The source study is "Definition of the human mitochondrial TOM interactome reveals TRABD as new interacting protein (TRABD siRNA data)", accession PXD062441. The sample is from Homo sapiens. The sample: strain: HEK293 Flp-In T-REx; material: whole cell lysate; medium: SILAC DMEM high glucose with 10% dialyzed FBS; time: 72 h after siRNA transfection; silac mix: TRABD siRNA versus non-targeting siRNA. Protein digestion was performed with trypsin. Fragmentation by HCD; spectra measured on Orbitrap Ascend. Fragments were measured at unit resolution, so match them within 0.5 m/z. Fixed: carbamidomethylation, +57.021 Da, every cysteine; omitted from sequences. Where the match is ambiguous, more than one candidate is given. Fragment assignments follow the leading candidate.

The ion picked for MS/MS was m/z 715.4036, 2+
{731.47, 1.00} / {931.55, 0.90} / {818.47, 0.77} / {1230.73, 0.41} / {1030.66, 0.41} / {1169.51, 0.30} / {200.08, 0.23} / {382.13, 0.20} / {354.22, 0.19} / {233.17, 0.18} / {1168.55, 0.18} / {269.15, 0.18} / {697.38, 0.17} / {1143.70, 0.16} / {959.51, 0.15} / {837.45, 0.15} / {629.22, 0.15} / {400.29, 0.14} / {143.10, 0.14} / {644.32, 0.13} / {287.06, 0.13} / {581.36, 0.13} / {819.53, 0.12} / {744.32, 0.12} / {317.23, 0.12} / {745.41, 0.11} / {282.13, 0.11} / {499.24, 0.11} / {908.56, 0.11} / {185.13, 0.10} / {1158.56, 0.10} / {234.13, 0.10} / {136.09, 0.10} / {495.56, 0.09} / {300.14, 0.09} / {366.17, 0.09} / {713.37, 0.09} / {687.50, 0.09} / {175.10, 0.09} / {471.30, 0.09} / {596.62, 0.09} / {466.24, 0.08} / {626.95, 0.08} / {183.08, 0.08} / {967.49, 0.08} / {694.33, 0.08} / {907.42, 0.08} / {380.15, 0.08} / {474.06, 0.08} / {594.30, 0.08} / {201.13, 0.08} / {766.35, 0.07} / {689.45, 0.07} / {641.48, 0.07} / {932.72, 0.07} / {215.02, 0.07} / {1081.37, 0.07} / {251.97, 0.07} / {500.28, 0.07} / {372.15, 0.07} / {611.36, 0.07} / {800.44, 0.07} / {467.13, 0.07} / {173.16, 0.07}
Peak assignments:
* 185.13 = y1
* 282.13 = y2
* 466.24 = y4
* 731.47 = y7
* 366.17 = y7 2+
* 818.47 = y8
* 931.55 = y9
* 1030.66 = y10
* 1143.70 = y11
* 1230.73 = y12
* 200.08 = b2
* 287.06 = b3
* 400.29 = b4
* 499.24 = b5
* 800.44 = y8-H2O
* 183.08 = b2-NH3
* 269.15 = b3-H2O
* 594.30 = b6-H2O
* 372.15 = a4
* 471.30 = a5
* 819.53 = y8 iso1
* 932.72 = y9 iso1
Top hit: AQSLVISPPAPSPR(+10.01) [99%]
Chemical formula: C57[13C]6H106N14[15N]4O19
Share of listed intensity explained: 54%
Backbone bonds with an ion: 9 of 13